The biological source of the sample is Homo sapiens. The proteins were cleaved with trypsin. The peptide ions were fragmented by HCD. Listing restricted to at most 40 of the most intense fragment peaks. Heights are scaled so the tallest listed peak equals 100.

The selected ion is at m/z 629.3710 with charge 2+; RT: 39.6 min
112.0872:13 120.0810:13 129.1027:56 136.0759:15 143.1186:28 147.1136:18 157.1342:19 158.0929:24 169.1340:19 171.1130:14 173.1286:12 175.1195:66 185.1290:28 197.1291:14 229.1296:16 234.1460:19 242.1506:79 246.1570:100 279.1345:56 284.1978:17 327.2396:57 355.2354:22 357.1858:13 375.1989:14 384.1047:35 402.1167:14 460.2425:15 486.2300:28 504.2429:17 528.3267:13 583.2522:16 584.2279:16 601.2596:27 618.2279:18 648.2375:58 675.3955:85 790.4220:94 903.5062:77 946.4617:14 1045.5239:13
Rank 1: LAGIIN[Deamidated]FQRPK [very strong, 99%]
Modified residues: deamidation on N6 | Chemical formula: C58H96N16O15 | Share of listed intensity explained: 48% | From protein: 26S proteasome non-ATPase regulatory subunit 12 (PSMD12, O00232) | Residues: 409-419 | Organism: Homo sapiens | Neutral mass: 1256.727 Da | Stretches of unproven order: L1-A2, Q8-P10
Fragment ions:
147.1136 y(1)
528.3267 y(4)
675.3955 y(5)
790.4220 y(6)
903.5062 y(7)
185.1290 b(2)
242.1506 b(3)
355.2354 b(4)
129.1027 y(1)-H2O
157.1342 a(2)
327.2396 a(4)
284.1978 int(GII)
504.2429 int(IN[Deamidated]FQ)
112.0872 imm. R-NH3
120.0810 imm. F